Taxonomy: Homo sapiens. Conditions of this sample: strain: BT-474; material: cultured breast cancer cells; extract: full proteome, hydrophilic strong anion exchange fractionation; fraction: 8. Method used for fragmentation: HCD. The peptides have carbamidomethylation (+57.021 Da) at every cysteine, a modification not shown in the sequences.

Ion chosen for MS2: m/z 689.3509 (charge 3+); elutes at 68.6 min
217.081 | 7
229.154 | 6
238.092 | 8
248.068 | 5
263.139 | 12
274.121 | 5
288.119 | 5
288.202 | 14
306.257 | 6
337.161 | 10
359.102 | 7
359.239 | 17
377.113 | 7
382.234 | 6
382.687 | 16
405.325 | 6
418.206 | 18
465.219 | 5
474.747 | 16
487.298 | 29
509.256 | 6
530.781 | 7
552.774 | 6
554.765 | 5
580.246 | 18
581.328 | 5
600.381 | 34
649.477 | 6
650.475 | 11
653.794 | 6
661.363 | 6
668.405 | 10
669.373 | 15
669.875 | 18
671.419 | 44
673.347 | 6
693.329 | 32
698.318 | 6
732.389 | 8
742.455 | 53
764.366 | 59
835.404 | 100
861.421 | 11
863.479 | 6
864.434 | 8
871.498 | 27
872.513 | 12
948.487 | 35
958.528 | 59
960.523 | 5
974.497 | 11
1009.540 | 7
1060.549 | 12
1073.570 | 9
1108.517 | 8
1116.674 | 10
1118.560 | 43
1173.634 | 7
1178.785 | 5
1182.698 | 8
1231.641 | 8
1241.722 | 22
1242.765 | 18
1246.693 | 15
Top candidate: (carb)-GHVGADLAALCSEAALQAIR
Confidence: 99%
Precursor error: -3.2 ppm
Protein match: Transitional endoplasmic reticulum ATPase (VCP, P55072)
Position in protein: 405-424
Species: Homo sapiens
Measured neutral mass: 2065.031 Da
Residues the ladder does not order: G1-H2, G4-A5, I19-R20
Assigned peaks: internal-SE 217.081, b2 238.092, internal-CS 248.068, internal-LC 274.121, internal-SEA 288.119, y2 288.202, b3 337.161, internal-CSE-H2O 359.102, y3 359.239, internal-CSE 377.113, b8++ 382.687, b9++ 418.206, b5 465.219, b10++ 474.747, y4 487.298, b11++ 554.765, b6 580.246, y5 600.381, b13-H2O++ 653.794, y6 671.419, b7 693.329, b14++ 698.318, y7 742.455, b8 764.366, b9 835.404, y8 871.498, b10 948.487, y9 958.528, y19-H2O++ 974.497, b11 1108.517, y10 1118.560, y11 1231.641